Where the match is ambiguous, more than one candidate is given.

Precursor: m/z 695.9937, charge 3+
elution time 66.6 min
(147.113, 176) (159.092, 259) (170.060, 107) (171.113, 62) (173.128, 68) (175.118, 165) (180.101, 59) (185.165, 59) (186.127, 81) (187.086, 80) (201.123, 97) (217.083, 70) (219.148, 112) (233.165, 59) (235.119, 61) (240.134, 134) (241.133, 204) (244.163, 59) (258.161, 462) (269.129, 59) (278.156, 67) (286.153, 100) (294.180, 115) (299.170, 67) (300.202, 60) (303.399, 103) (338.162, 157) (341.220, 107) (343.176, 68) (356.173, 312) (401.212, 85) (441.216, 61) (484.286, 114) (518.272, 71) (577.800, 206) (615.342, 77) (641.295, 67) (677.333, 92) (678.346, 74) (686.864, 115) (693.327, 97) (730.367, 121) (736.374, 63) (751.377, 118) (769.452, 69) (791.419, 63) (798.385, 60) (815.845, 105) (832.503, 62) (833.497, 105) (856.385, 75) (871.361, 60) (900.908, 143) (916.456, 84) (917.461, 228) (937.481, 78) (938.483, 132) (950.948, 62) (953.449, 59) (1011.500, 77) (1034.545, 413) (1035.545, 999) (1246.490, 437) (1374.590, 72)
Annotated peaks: y1 +K at 147.113, y2 +M at 278.156, y3 +Y at 441.216, y5 +AE at 641.295, y7 +DD at 871.361, y10 +PYD at 1246.490, y11 +K at 1374.590, y14 2+ +GAQ at 815.845, y16 2+ +GI at 900.908, b2 +WV at 286.153, b3 +G at 343.176, a2 at 258.161, GIGA internal at 299.170, Imm-W at 159.092
Match: WVGIGAQKPYDDDAEYMK [99%]
PTMs: none
Elemental formula: C94H136N22O30S
Monoisotopic mass: 2084.9513 Da
Error: +3.8 ppm
Intensity explained: 26%
Protein match: Protein flightless-1 homolog (FLII, Q13045)
Location: 1145-1162
Species: Homo sapiens
Peptide ends: one end was not made by the enzyme
Residues the ladder does not order: W1-V2, G5-Q7, P9-D11, A14-E15

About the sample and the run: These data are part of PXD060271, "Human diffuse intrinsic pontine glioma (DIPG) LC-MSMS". The sample was taken from Homo sapiens. The sample: material: cells; extract: anti-Flag immunoprecipitation. Protease used: trypsin. The instrument was Q Exactive HF, and the fragmentation method was HCD.